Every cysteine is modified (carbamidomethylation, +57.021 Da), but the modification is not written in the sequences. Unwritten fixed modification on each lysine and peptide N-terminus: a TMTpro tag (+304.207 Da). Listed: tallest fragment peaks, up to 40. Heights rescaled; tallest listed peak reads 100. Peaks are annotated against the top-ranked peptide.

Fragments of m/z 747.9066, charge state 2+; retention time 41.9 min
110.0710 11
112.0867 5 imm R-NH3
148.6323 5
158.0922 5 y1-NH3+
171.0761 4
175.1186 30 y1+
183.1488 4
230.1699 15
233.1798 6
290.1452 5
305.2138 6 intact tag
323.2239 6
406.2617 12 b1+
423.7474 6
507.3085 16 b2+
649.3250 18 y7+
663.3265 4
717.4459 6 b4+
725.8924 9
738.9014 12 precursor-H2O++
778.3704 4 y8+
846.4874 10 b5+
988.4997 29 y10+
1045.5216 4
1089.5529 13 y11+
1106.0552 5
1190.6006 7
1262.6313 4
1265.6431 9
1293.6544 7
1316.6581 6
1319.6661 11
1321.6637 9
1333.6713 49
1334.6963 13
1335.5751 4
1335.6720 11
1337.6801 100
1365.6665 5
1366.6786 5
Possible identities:
  TTPIEAASSGTR | 90%
Formula: C56[13C]7H108N16[15N]2O23
Mass error: -1.6 ppm
Cleavages seen: 5 of 11
From protein: Hematopoietic lineage cell-specific protein (HCLS1, P14317)
Taxon: Homo sapiens
Precursor neutral mass: 1493.799 Da
Stretches of unproven order: P3-I4, A6-T11

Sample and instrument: Organism: Homo sapiens. The peptides come from proteins digested with trypsin. Fragmentation by HCD; spectra measured on Orbitrap Exploris 480.